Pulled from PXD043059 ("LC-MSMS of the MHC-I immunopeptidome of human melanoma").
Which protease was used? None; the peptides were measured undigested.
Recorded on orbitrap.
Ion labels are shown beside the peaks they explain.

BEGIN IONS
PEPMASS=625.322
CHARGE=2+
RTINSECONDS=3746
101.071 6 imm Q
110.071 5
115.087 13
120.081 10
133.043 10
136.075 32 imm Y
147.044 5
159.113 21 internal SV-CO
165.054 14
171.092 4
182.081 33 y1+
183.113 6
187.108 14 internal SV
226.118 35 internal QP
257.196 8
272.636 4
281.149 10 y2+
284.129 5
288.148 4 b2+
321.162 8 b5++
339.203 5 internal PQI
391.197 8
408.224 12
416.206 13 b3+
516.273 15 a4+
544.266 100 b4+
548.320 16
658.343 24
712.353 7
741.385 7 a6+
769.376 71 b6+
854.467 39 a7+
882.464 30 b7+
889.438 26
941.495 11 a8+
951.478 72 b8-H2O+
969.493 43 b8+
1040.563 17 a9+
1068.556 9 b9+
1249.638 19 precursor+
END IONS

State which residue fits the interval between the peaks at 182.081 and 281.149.
Measured gap 99.068 versus residue mass 99.068: a match to valine (V).

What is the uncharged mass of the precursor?
1248.629 Da, i.e. (m/z − 1.00728) × 2.

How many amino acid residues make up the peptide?
Length: 10 residues.

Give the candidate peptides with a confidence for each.
RMQQPQISVY
P(correct): 0.99

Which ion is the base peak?
m/z 544.266 is labelled b4+, which refers to the first 4 residues (RMQQ), charge 1+.

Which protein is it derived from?
Polyhomeotic-like protein 3 (PHC3, Q8NDX5), residues 30 to 39.